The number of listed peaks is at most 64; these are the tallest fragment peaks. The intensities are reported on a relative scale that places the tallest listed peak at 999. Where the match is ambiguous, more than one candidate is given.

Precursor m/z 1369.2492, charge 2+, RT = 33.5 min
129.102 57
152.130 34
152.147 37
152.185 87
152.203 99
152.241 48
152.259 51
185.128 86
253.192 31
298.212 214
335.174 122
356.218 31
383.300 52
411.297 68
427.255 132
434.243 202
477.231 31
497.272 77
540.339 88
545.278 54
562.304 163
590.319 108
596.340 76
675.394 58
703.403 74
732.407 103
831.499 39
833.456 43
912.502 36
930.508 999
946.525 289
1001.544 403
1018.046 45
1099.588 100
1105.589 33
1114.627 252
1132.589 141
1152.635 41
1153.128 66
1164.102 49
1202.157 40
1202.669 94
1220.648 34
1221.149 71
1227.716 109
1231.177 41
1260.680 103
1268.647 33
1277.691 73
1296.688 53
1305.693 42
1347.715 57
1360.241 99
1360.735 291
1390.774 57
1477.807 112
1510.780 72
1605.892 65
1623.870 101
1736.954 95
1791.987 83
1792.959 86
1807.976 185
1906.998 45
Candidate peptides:
  IALIEYKDGEKSYILAPTGLQVGMK | 0.99
Modifications: none; Precursor mass error: +2.4 ppm; Species: Akkermansia muciniphila
Explained peaks:
129.102 57 y1-H2O
152.130 34 none
152.147 37 none
152.185 87 none
152.203 99 none
152.241 48 none
152.259 51 none
185.128 86 b2
253.192 31 none
298.212 214 b3
335.174 122 y3
356.218 31 internal-LIE
383.300 52 a4
411.297 68 b4
427.255 132 internal-ALIE
434.243 202 y4
477.231 31 none
497.272 77 internal-PTGLQ
540.339 88 b5
545.278 54 y5-NH3
562.304 163 y5
590.319 108 none
596.340 76 internal-PTGLQV
675.394 58 none
703.403 74 b6
732.407 103 y7
831.499 39 b7
833.456 43 y8
912.502 36 y9-H2O
930.508 999 y9
946.525 289 b8
1001.544 403 y10
1018.046 45 y19²⁺
1099.588 100 y20²⁺
1105.589 33 none
1114.627 252 y11
1132.589 141 b10
1152.635 41 b21²⁺
1153.128 66 b21²⁺ iso1
1164.102 49 y21²⁺
1202.157 40 b22²⁺
1202.669 94 b22²⁺ iso1
1220.648 34 y22²⁺
1221.149 71 y22²⁺ iso1
1227.716 109 y12
1231.177 41 none
1260.680 103 b11
1268.647 33 none
1277.691 73 none
1296.688 53 none
1305.693 42 none
1347.715 57 b12
1360.241 99 precursor-H2O²⁺
1360.735 291 precursor-NH3²⁺
1390.774 57 y13
1477.807 112 y14
1510.780 72 b13
1605.892 65 y15
1623.870 101 b14
1736.954 95 b15
1791.987 83 none
1792.959 86 none
1807.976 185 b16
1906.998 45 y18

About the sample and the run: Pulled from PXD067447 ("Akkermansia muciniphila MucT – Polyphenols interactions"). Derived from Akkermansia muciniphila ATCC BAA-835. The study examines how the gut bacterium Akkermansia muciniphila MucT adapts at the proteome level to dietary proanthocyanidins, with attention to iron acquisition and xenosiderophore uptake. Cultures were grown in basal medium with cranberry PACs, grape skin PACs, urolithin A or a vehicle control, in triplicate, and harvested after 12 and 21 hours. The peptides come from proteins digested with trypsin. How were the spectra acquired? On Orbitrap Exploris 480, using HCD.